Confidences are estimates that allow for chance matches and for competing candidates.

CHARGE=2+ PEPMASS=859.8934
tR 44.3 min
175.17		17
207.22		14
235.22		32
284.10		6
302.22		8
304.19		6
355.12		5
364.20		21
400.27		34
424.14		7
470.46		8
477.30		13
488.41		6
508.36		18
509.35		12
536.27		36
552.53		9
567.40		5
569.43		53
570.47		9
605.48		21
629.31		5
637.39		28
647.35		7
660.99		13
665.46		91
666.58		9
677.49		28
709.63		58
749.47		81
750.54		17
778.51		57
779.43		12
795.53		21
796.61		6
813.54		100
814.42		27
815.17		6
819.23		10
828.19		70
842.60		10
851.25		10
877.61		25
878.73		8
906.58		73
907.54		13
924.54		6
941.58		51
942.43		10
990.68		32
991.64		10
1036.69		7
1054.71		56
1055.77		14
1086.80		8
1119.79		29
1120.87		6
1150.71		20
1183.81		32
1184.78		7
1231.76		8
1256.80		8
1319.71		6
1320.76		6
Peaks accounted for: 175.17 -> y1 +R; 304.19 -> y2 +E; 569.43 -> y5 +PPA; 813.54 -> y7 +PM[Oxidation]; 941.58 -> y8 +Q; 1054.71 -> y9 +L; 1183.81 -> y10 +E; 1320.76 -> y11 +H; 660.99 -> y11++; 709.63 -> y12++ +P; 302.22 -> b3 +[Formyl]-SGE; 536.27 -> b5 +PH; 665.46 -> b6 +E; 778.51 -> b7 +L; 906.58 -> b8 +Q; 1150.71 -> b10 +PM[Oxidation]; 552.53 -> y5-NH3; 795.53 -> y7-H2O; 924.54 -> y8-NH3; 1036.69 -> y9-H2O; 284.10 -> b3-H2O; 647.35 -> b6-H2O; 508.36 -> a5; 637.39 -> a6; 851.25 -> precursor-H2O++; 570.47 -> y5 isotope; 666.58 -> b6 isotope; 779.43 -> b7 isotope; 814.42 -> y7 isotope; 907.54 -> b8 isotope; 942.43 -> y8 isotope; 1055.77 -> y9 isotope; 1184.78 -> y10 isotope
Best match: [Formyl]-SGEPHELQPM[Oxidation]PPAER
Posterior probability: 75%
Precursor neutral mass: 1717.772 Da

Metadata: Protein cleavage by trypsin. Fragmentation mode: HCD. Fragments were measured at unit resolution, so match them within 0.5 m/z.